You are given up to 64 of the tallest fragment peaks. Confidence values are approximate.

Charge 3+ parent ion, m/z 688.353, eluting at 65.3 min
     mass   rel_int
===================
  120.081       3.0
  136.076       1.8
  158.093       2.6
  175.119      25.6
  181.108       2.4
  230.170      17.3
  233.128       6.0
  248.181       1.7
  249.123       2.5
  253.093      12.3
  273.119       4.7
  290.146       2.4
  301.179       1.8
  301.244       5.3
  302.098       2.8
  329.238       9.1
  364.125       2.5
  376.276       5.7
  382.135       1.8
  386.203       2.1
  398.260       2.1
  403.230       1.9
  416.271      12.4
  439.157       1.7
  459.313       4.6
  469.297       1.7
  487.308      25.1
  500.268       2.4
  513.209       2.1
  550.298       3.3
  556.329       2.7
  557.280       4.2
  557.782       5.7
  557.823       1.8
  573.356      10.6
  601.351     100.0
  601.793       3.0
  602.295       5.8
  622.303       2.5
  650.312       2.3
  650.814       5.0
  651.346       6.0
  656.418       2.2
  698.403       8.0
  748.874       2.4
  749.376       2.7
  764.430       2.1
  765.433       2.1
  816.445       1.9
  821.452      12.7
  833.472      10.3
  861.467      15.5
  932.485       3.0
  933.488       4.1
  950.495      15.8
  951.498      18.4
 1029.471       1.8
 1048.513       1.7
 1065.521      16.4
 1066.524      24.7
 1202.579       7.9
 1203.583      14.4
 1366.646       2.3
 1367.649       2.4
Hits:
1. (tmt)-VSANPYHDEGLTFIDR (confidence 99%)
Modified residues: a TMT 6/10/11-plex tag on the N-terminus | Molecular formula: C89[13C]4H140N23[15N]O29 | Matched intensity: 80% | Cleavages seen: 15 of 15 | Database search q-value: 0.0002 | Observed mass: 2062.037 Da
Peak labels:
- imm F, 120.081
- imm Y, 136.076
- y1-NH3, 158.093
- y1, 175.119
- whole tag, 230.170
- int. TF, 249.123
- int. HD, 253.093
- y2-NH3, 273.119
- y2, 290.146
- a1, 301.244
- int. DEG, 302.098
- b1, 329.238
- int. HDE-H2O, 364.125
- int. HDE, 382.135
- y3-NH3, 386.203
- b2-H2O, 398.260
- y3, 403.230
- b2, 416.271
- int. HDEG, 439.157
- a3, 459.313
- b3-H2O, 469.297
- b3, 487.308
- int. PYHD, 513.209
- y4, 550.298
- b8++, 557.280
- b8++ 13C, 557.782
- a4, 573.356
- b4, 601.351
- y10++, 601.793
- b10++, 650.312
- y5, 651.346
- b5, 698.403
- y6, 764.430
- y7, 821.452
- a6, 833.472
- b6, 861.467
- y8-H2O, 932.485
- y8, 950.495
- y8 13C, 951.498
- y9, 1065.521
- y10, 1202.579

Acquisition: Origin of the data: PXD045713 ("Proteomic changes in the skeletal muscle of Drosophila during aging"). The sample was prepared from Drosophila melanogaster. Sample conditions: run type: fraction series; strain: w1118; material: thorax (skeletal muscle), male; mixed conditions: age 1 week and 8 weeks; fraction: 12. Protease for the digest: trypsin. Fragmentation by HCD; spectra measured on Orbitrap Fusion.